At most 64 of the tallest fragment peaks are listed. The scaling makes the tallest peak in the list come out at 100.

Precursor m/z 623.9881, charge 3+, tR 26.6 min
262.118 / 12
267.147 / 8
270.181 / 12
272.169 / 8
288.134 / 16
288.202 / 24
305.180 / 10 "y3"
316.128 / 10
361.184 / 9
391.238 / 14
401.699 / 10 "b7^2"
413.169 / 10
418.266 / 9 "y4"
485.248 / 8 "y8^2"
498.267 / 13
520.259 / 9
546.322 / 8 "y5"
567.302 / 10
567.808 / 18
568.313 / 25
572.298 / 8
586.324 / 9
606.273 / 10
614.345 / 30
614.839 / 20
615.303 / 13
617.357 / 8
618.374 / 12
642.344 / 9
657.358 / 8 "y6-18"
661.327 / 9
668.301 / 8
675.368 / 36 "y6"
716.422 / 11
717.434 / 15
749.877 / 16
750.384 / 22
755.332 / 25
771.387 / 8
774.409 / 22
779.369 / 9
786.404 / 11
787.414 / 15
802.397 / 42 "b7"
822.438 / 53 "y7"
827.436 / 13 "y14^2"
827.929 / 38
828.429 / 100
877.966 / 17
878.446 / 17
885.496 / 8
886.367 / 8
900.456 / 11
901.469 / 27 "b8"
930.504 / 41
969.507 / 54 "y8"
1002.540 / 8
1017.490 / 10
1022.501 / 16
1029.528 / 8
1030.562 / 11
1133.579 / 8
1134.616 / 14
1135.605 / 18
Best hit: SELKSQEVFFEQLGTK
Confidence: 90%
PTMs: none
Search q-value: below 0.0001
Measured neutral mass: 1868.942 Da

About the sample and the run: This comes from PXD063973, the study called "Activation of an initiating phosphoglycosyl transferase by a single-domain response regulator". The origin of the sample is Myxococcus xanthus DK 1622. The sample: strain: DK1622 background; material: cells. The protease here was trypsin. MS2 spectra: HCD, acquired on Orbitrap Exploris 480.